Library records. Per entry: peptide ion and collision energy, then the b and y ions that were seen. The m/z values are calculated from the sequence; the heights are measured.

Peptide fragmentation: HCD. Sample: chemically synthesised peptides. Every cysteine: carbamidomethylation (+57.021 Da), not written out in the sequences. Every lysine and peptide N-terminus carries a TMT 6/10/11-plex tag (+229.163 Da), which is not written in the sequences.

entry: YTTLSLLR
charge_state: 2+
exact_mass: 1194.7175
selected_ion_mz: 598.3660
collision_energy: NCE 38
masses: [175.119,288.203,393.234,401.287,488.319,494.281,595.329,601.403,702.451,708.413,795.445,803.499,908.529,1021.613]
heights: [100,6,20,4,6,10,25,5,7,20,46,18,15,8]
annotation: ["y1","y2","b1","y3","y4","b2","b3","y5","y6","b4","b5","y7","b6","b7"]

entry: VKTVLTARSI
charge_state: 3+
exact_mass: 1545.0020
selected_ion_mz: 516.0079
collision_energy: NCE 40
masses: [132.102,219.134,329.239,343.752,375.235,394.276,443.810,446.272,500.352,547.320,550.876,586.394,609.393,660.404,759.472,860.520,999.697]
heights: [17,33,28,23,7,60,99,12,100,32,96,50,49,45,21,20,4]
annotation: ["y1","y2","b1","b2^2","y3","b3^2","b4^2","y4","b5^2","y5","b6^2","b7^2","y9^2","y6","y7","y8","b5"]

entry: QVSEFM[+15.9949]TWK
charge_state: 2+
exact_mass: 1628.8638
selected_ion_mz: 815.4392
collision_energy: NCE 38
masses: [358.229,376.276,457.297,544.329,562.355,663.403,673.372,810.438,820.440,957.507,967.476,1068.523,1173.581,1254.603,1272.650]
heights: [100,50,42,23,48,26,42,2,26,2,3,2,2,1,1]
annotation: ["b1","y1","b2","b3","y2","y3","b4","y4","b5","y5","b6","b7","y7","b8","y8"]

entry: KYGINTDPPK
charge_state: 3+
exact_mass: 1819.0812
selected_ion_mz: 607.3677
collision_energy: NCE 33
masses: [285.694,294.218,375.749,376.276,404.260,460.802,473.328,517.824,568.347,570.381,587.428,617.337,625.861,674.387,685.408,1034.640,1250.714]
heights: [11,1,1,14,4,5,12,9,6,60,1,5,100,2,1,1,5]
annotation: ["y3^2","b1^2","b2^2","y1","b3^2","b4^2","y2","b5^2","b6^2","y3","b1","y9^2","b7^2","b8^2","y4","b5","b7"]

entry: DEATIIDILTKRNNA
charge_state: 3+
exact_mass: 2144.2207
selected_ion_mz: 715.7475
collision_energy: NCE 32
masses: [345.197,416.254,466.777,474.240,523.319,545.277,579.861,637.375,646.325,693.917,750.459,759.409,800.983,836.500,872.493,901.023,932.547,987.520,1028.594,1045.632,1100.604,1273.743]
heights: [7,1,2,9,3,3,100,3,8,3,1,10,3,8,3,6,2,30,2,2,2,2]
annotation: ["b1","y5^2","y6^2","b2","y7^2","b3","y8^2","y9^2","b4","y10^2","y11^2","b5","y12^2","y13^2","b6","y14^2","y6","b7","b14^2","y7","b8","y9"]

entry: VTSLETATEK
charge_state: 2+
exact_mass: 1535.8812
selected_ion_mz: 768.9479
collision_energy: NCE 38
masses: [329.239,376.276,430.286,505.318,517.318,606.366,630.402,677.403,759.445,778.451,860.493,907.493,931.530,1020.577,1032.578,1107.609,1161.620,1208.657]
heights: [100,86,41,27,56,40,31,30,55,42,27,20,16,9,7,13,6,21]
annotation: ["b1","y1","b2","y2","b3","y3","b4","y4","b5","y5","b6","y6","b7","y7","b8","y8","b9","y9"]

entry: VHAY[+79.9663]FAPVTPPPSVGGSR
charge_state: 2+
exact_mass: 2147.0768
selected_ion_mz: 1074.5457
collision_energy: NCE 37
masses: [175.119,262.151,319.172,329.239,376.194,466.298,475.262,537.335,562.294,659.347,756.400,780.364,837.418,853.453,927.433,954.500,998.470,1053.569,1150.621,1194.591,1221.659,1368.727,1611.757,1682.794]
heights: [14,3,4,68,12,61,7,38,3,11,21,23,12,100,22,17,31,6,52,4,15,12,3,3]
annotation: ["y1","y2","y3","b1","y4","b2","y5","b3","y6","y7","y8","b4","b13^2","y9","b5","y10","b6","y11","y12","b8","y13","y14","y15","y16"]

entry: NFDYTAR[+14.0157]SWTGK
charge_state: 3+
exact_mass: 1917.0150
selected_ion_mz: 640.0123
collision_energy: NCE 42
masses: [344.213,376.276,433.297,489.290,491.282,524.809,534.345,556.290,575.333,599.806,606.308,656.864,692.846,714.378,720.424,769.372,771.881,787.912,807.456,870.419,941.457,1111.573]
heights: [60,25,66,2,18,5,72,4,3,2,100,32,1,4,22,24,1,5,35,20,13,2]
annotation: ["b1","y1","y2","y6^2","b2","y7^2","y3","b7^2","y8^2","b8^2","b3","y9^2","b9^2","y10^2","y4","b4","b11^2","y11^2","y5","b5","b6","b7"]

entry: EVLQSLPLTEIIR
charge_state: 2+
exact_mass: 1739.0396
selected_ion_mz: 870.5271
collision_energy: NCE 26
masses: [175.119,288.203,359.213,401.287,458.281,530.330,571.365,631.377,699.424,786.456,841.514,899.540,954.598,1041.630,1109.677,1169.689,1210.724,1282.773,1339.767,1381.841,1452.851,1565.935]
heights: [41,7,61,29,69,7,56,7,52,37,95,100,29,60,10,56,5,57,23,46,12,19]
annotation: ["y1","y2","b1","y3","b2","y4","b3","y5","b4","b5","y7","b6","y8","y9","b8","y10","b9","y11","b10","y12","b11","b12"]

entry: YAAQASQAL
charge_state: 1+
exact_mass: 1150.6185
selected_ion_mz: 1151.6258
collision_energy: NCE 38
masses: [132.102,393.234,464.271,535.308,663.366,734.403,821.435,949.494,1020.531]
heights: [1,82,92,80,100,46,27,15,7]
annotation: ["y1","b1","b2","b3","b4","b5","b6","b7","b8"]

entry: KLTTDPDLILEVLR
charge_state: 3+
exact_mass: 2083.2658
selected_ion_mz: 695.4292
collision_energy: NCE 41
masses: [175.119,288.203,294.218,350.760,387.271,401.284,451.807,509.321,516.314,557.847,587.428,615.361,629.398,671.903,700.512,728.445,742.482,784.987,801.560,849.508,855.566,970.593,1017.634,1067.646,1182.673,1229.714,1283.721,1342.798,1384.768,1497.852]
heights: [26,3,9,9,17,10,7,100,6,2,5,64,15,30,2,14,11,2,1,3,26,7,7,54,2,3,2,1,2,2]
annotation: ["y1","y2","b1^2","b2^2","y3","b3^2","b4^2","b5^2","y4","b6^2","b1","b7^2","y5","b8^2","b2","b9^2","y6","b10^2","b3","b11^2","y7","y8","b5","y9","y10","b7","y11","b8","y12","y13"]

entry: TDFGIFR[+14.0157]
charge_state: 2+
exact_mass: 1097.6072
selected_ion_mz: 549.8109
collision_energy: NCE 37
masses: [189.135,331.218,336.203,446.245,449.287,506.309,593.313,650.335,653.377,763.419,768.404,910.487]
heights: [100,14,7,78,2,11,12,85,86,65,15,19]
annotation: ["y1","b1","y2","b2","y3","y4","b3","b4","y5","b5","y6","b6"]

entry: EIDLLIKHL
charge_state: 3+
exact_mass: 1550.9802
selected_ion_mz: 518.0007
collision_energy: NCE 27
masses: [269.161,313.713,359.213,370.255,426.797,483.339,587.324,626.419,642.421,700.408,710.950,739.503,813.492,926.576]
heights: [34,11,1,14,4,40,33,21,100,18,3,6,20,3]
annotation: ["y2","y3^2","b1","y4^2","y5^2","y6^2","b3","y3","b7^2","b4","b8^2","y4","b5","b6"]